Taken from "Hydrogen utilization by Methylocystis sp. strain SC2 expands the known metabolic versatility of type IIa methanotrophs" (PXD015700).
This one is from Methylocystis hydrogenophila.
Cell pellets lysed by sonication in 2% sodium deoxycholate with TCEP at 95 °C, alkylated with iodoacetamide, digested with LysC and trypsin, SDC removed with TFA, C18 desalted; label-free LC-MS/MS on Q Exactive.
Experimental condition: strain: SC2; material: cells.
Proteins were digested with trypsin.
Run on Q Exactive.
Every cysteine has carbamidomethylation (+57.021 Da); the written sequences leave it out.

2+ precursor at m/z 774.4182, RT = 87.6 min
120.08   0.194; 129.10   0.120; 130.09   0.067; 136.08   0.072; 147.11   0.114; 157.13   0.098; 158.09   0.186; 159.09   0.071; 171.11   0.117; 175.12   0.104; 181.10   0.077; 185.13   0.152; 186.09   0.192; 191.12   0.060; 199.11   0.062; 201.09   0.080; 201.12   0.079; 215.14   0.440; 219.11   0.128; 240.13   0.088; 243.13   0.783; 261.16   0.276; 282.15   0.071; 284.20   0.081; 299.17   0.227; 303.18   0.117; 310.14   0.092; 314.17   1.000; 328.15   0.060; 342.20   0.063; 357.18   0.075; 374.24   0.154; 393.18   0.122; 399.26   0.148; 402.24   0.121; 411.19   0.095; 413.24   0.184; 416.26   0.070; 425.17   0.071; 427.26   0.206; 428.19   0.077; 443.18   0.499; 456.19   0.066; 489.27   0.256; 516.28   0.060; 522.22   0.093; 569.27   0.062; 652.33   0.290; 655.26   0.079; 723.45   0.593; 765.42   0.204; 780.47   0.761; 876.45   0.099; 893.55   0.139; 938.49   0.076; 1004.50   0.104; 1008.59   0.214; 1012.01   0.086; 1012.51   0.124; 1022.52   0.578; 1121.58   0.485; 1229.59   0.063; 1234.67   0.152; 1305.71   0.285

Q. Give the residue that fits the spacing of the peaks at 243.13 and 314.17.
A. The match is alanine (A): gap 71.04, residue mass 71.04.

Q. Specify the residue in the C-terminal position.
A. Lysine, K.

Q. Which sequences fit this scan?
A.
1) IEALVEQLYDINK 99%

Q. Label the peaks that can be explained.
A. 129.10 y1-H2O+, 130.09 y1-NH3+, 136.08 immonium Y, 147.11 y1+, 157.13 AL-CO internal, 185.13 AL internal, 201.09 EA internal, 215.14 a2+, 243.13 b2+, 261.16 y2+, 284.20 ALV internal, 314.17 b3+, 342.20 LVE internal, 357.18 VEQ internal, 374.24 y3+, 399.26 a4+, 413.24 EALV internal, 427.26 b4+, 489.27 y4+, 652.33 y5+, 765.42 y6+, 876.45 y7-NH3+, 1004.50 y8-H2O+, 1022.52 y8+, 1121.58 y9+, 1234.67 y10+, 1305.71 y11+

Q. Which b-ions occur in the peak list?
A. b2, b3 and b4.

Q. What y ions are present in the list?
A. y1, y2, y3, y4, y5, y6, y8, y9, y10 and y11.